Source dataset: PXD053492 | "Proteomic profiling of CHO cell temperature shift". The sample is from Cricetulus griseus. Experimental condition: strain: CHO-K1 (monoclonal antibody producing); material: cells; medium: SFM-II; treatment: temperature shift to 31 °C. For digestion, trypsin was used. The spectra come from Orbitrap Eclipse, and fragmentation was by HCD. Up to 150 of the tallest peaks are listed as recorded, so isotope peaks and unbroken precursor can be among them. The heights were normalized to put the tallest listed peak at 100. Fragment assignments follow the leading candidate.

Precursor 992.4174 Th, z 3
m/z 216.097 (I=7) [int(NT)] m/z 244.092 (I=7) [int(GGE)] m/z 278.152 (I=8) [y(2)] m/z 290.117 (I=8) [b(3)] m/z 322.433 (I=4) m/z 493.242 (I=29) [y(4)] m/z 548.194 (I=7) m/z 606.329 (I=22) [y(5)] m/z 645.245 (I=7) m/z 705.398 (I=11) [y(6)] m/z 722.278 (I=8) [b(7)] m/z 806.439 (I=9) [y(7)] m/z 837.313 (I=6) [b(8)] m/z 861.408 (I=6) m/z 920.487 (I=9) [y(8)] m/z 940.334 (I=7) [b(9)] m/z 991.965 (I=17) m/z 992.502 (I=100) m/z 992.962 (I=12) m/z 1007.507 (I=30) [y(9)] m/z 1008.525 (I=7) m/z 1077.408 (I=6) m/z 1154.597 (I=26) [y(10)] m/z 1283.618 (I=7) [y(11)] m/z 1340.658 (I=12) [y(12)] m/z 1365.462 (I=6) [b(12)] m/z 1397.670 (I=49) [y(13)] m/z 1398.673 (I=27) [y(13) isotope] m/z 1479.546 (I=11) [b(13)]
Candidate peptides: {"MASPDGYDCYFDNVGGEFSNTVISQMK": "almost certain, 99%"}
Chemical formula: C128H187N31O45S3 | Precursor error: -5.2 ppm | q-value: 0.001 | Measured neutral mass: 2974.230 Da | Stretches of unproven order: M1-S3, P4-Y7, Y10-D12, S24-Q25, M26-K27